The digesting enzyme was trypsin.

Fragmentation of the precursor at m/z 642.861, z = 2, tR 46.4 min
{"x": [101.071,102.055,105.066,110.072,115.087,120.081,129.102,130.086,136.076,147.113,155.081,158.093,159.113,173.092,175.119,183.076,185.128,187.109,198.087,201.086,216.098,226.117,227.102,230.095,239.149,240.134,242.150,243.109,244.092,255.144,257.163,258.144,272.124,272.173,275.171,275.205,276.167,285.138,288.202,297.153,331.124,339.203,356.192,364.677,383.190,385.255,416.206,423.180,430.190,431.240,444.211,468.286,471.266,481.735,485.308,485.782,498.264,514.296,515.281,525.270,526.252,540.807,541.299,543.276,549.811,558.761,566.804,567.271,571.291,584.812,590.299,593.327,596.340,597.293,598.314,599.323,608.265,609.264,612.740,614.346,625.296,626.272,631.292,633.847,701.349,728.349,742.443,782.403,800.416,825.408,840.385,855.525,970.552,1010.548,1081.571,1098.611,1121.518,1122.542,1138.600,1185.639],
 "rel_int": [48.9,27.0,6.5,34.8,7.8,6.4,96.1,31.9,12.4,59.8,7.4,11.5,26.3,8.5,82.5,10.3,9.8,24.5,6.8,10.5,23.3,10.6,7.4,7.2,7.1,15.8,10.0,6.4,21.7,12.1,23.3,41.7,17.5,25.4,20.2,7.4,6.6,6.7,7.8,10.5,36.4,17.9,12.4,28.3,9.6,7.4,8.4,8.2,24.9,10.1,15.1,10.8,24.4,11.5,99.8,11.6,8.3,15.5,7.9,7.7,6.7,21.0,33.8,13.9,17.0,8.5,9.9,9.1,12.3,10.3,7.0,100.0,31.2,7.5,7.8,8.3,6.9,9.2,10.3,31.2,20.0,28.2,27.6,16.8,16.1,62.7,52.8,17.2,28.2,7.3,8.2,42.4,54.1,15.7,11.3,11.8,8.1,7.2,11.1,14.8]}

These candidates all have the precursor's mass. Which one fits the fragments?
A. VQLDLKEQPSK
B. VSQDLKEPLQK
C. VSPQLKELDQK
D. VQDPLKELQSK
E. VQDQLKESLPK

Best fit: B
Matches (b and y ions) = 4 for A, 18 for B, 9 for C, 4 for D and 4 for E.

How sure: 99%
Fragment assignments: {"593.327": "y10^2", "485.308": "y4", "129.102": "y1-H2O", "147.113": "y1", "970.552": "y8", "742.443": "y6", "101.071": "Imm-Q", "855.525": "y7", "258.144": "y2-NH3", "331.124": "int. SQD", "541.299": "y9-NH3^2", "130.086": "y1-NH3", "596.340": "y5-H2O", "614.346": "y5", "800.416": "b7", "102.055": "Imm-E", "159.113": "a2", "430.190": "b4", "187.109": "b2", "216.098": "int. SQ", "244.092": "int. QD", "540.807": "y9-H2O^2", "275.171": "y2", "339.203": "int. PLQ", "782.403": "b7-H2O", "549.811": "y9^2", "633.847": "precursor-H2O^2", "1010.548": "b9", "1185.639": "y10", "543.276": "b5", "1098.611": "y9", "485.782": "y8^2", "1081.571": "y9-NH3", "1138.600": "b10", "468.286": "y4-NH3", "297.153": "b3-H2O", "584.812": "y10-NH3^2", "242.150": "int. LQ", "515.281": "a5", "525.270": "b5-H2O", "227.102": "int. EP", "198.087": "int. SQ-H2O", "526.252": "b5-NH3"}